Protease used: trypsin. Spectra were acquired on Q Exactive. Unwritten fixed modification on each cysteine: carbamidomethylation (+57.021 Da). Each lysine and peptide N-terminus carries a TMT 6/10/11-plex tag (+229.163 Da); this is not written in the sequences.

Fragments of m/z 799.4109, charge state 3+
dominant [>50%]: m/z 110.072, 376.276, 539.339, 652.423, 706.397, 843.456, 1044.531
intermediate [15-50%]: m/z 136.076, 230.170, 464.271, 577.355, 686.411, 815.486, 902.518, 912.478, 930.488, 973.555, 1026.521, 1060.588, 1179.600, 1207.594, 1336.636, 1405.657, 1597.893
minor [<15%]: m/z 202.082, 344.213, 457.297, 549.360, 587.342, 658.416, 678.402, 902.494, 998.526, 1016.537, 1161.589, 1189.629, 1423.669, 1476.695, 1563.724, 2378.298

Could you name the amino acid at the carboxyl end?
Lysine, i.e. K.

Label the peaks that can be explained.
{"y1": 376.276, "y2": 539.339, "y3": 652.423, "y4": 815.486, "y5": 902.518, "y6": 973.555, "y7": 1060.588, "y8": 1189.629, "b2": 464.271, "b3": 577.355, "b4": 706.397, "b5": 843.456, "b6": 930.488, "b7": 1044.531, "b8": 1207.594, "b9": 1336.636, "b10": 1423.669, "b6-H2O": 912.478, "b7-H2O": 1026.521, "b10-H2O": 1405.657, "b11-H2O": 1476.695, "b12-H2O": 1563.724, "a3": 549.360, "a4": 678.402, "a6": 902.494, "a7": 1016.537, "a8": 1179.600, "SN internal": 202.082, "imm. H": 110.072, "imm. Y": 136.076, "whole tag": 230.170}

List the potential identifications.
SFIEHSNYESASYLYK (confidence 0.99)